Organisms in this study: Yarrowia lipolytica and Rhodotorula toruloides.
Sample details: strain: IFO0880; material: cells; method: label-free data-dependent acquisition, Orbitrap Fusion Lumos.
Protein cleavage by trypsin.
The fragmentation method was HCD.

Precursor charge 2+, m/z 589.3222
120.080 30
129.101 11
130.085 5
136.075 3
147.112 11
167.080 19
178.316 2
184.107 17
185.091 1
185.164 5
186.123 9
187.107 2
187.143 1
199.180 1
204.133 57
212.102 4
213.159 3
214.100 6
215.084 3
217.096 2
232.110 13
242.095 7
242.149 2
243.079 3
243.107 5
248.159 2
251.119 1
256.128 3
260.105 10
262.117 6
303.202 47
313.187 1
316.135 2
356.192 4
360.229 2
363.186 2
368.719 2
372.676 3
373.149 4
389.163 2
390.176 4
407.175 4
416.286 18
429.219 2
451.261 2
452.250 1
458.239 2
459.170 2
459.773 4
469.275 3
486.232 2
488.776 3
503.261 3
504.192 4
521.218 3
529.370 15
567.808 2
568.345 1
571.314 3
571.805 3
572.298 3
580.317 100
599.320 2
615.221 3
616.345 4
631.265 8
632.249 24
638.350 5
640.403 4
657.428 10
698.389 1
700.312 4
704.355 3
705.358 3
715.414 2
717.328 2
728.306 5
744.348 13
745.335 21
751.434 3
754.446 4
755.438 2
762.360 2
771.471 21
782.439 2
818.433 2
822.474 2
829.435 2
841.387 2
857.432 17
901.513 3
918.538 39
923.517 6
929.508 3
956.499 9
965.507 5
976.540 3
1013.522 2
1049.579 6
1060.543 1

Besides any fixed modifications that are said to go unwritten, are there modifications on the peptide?
No modification to report.

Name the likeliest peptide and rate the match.
QMFNQLIVGK (prob. 0.99)

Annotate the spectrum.
m/z 147.11: y1
m/z 204.13: y2
m/z 303.20: y3
m/z 416.29: y4
m/z 529.37: y5
m/z 657.43: y6
m/z 771.47: y7
m/z 918.54: y8
m/z 459.77: y8^2+
m/z 1049.58: y9
m/z 260.11: b2
m/z 407.18: b3
m/z 521.22: b4
m/z 762.36: b6
m/z 129.10: y1-18
m/z 130.09: y1-17
m/z 186.12: y2-18
m/z 187.11: y2-17
m/z 640.40: y6-17
m/z 754.45: y7-17
m/z 901.51: y8-17
m/z 451.26: y8-17^2+
m/z 242.10: b2-18
m/z 243.08: b2-17
m/z 389.16: b3-18
m/z 504.19: b4-17
m/z 631.27: b5-18
m/z 632.25: b5-17
m/z 744.35: b6-18
m/z 745.34: b6-17
m/z 857.43: b7-18
m/z 956.50: b8-18
m/z 1013.52: b9-18
m/z 232.11: a2
m/z 580.32: p-18^2+
m/z 185.16: internal-IV-28
m/z 213.16: internal-IV
m/z 242.15: internal-QL
m/z 243.11: internal-NQ
m/z 262.12: internal-FN
m/z 356.19: internal-NQL
m/z 390.18: internal-FNQ
m/z 469.28: internal-NQLI
m/z 503.26: internal-FNQL
m/z 120.08: imm F

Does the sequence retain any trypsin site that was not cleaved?
No missed sites.

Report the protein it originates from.
ADP-ribosylation factor-related protein 1 (Rt10032_c06g2789, A0A511KEL7, Rhodotorula toruloides), residues 148 to 157; number of other genes with the same peptide: 1.